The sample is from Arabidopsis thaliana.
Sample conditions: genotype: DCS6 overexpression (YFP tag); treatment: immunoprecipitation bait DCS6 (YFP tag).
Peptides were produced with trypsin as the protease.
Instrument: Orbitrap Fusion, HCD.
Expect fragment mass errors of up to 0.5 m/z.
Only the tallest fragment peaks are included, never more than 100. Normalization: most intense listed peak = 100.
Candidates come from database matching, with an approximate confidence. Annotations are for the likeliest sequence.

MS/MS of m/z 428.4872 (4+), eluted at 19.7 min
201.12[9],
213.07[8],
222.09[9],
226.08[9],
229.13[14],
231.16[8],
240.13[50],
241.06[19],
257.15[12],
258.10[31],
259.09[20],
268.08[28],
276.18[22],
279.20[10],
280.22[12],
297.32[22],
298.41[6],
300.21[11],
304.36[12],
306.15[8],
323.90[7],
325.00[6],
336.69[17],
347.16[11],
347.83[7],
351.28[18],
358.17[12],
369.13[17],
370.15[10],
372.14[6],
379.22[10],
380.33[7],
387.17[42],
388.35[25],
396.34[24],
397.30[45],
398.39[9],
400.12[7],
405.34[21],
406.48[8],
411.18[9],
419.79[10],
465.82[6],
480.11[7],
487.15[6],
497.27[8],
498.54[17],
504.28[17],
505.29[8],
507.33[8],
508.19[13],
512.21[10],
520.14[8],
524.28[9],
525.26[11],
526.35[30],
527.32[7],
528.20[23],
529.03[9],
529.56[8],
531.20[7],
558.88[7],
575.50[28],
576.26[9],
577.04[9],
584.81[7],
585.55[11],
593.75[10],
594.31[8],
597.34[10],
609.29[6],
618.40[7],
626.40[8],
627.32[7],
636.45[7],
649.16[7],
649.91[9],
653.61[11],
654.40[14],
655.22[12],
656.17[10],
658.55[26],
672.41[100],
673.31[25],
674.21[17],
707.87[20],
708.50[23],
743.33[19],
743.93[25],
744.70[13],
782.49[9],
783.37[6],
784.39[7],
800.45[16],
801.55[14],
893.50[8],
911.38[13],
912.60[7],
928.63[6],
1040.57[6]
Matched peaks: 276.18 y2+; 405.34 y3+; 504.28 y4+; 575.50 y5+; 672.41 y6+; 800.45 y7+; 928.63 y8+; 529.56 y9++; 658.55 y11++; 707.87 y12++; 226.08 b2+; 297.32 b3+; 396.34 b4+; 525.26 b5+; 387.17 y3-H2O+; 280.22 b3-NH3+; 507.33 b5-H2O+; 636.45 b6-H2O+; 406.48 y3+ isotope; 673.31 y6+ isotope
Best hit: KPAVEEEKKPAVEEK
Estimated probability: 99%
Other possibilities: nothing close
PTMs: none
Monoisotopic mass: 1709.9200 Da
Error: -0.2 ppm
Backbone bonds with an ion: 12 of 14
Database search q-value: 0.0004
Protein match: Plasma membrane-associated cation-binding protein 2 (PCAP2, Q9LU05)
Observed mass: 1709.920 Da
Order not fixed by the main ion series: K1-P2, E14-K15